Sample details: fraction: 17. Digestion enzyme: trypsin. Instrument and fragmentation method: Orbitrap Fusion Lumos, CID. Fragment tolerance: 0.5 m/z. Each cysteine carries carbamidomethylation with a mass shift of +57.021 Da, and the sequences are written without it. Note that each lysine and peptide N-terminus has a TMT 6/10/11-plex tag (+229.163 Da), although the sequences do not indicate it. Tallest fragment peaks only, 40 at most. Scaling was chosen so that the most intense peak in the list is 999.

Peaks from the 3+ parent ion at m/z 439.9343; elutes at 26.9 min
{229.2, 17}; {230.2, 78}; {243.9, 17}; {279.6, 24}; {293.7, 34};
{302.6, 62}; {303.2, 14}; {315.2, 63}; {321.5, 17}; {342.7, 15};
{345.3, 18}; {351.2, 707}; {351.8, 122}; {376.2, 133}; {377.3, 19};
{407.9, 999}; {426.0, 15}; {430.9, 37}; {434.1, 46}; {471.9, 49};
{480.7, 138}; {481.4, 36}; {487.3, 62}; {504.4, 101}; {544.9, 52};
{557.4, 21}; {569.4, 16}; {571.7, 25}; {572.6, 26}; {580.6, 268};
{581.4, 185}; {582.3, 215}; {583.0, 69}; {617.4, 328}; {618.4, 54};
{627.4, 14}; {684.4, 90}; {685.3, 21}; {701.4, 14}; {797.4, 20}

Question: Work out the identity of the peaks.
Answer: 376.2 (y1); 504.4 (y2); 617.4 (y3); 293.7 (b3^2); 701.4 (b4); 351.2 (b4^2); 407.9 (b5^2); 471.9 (b6^2); 487.3 (y2-17); 684.4 (b4-17); 797.4 (b5-17); 434.1 (precursor-18^3); 377.3 (y1 iso1); 618.4 (y3 iso1); 685.3 (b4-17 iso1)

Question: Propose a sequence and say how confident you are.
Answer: AREDLQK
Assignment confidence: 0.98
Other possibilities: none in contention